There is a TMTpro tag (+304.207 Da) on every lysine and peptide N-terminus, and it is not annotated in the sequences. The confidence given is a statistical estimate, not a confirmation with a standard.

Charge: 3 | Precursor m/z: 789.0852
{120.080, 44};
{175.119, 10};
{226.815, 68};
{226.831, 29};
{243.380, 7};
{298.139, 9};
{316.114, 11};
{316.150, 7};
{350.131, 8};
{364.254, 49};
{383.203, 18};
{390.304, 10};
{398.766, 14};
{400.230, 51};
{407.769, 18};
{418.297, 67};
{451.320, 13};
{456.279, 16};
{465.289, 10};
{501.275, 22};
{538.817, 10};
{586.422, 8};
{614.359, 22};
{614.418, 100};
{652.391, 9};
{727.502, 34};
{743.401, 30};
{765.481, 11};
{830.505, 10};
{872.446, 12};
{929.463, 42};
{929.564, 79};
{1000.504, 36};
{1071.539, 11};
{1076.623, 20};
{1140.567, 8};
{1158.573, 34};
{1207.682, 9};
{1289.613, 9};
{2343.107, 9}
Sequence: LPVLSDFMSAAGEEITPGAR [0.99]
Mods: only the fixed ones
Calculated mass: 2364.2320 Da
Explained intensity: 71%
Cleavages seen: 15 of 19
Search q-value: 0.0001
Organism: Bdellovibrio bacteriovorus
Annotation:
{120.080, 44} [imm(F)];
{175.119, 10} [y1];
{226.815, 68} [?];
{226.831, 29} [?];
{243.380, 7} [?];
{298.139, 9} [LSD-H2O internal];
{316.114, 11} [GEE internal];
{316.150, 7} [LSD internal];
{350.131, 8} [SDF internal];
{364.254, 49} [?];
{383.203, 18} [y4-NH3];
{390.304, 10} [a1];
{398.766, 14} [?];
{400.230, 51} [y4];
{407.769, 18} [?];
{418.297, 67} [b1];
{451.320, 13} [?];
{456.279, 16} [?];
{465.289, 10} [?];
{501.275, 22} [y5];
{538.817, 10} [?];
{586.422, 8} [a3];
{614.359, 22} [y6];
{614.418, 100} [b3];
{652.391, 9} [?];
{727.502, 34} [b4];
{743.401, 30} [y7];
{765.481, 11} [?];
{830.505, 10} [?];
{872.446, 12} [y8];
{929.463, 42} [y9];
{929.564, 79} [b6];
{1000.504, 36} [y10];
{1071.539, 11} [y11];
{1076.623, 20} [b7];
{1140.567, 8} [y12-H2O];
{1158.573, 34} [y12];
{1207.682, 9} [?];
{1289.613, 9} [y13];
{2343.107, 9} [?]

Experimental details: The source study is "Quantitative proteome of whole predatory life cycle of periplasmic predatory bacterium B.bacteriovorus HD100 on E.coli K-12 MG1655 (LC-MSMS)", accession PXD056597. This sample is of Bdellovibrio bacteriovorus HD100 origin. Conditions of this sample: strain: HD100 and K-12 MG1655; material: cell pellet; genotype: wild type; medium: Ca/HEPES buffer. Enzyme: trypsin. The instrument in this experiment was Orbitrap Fusion Lumos.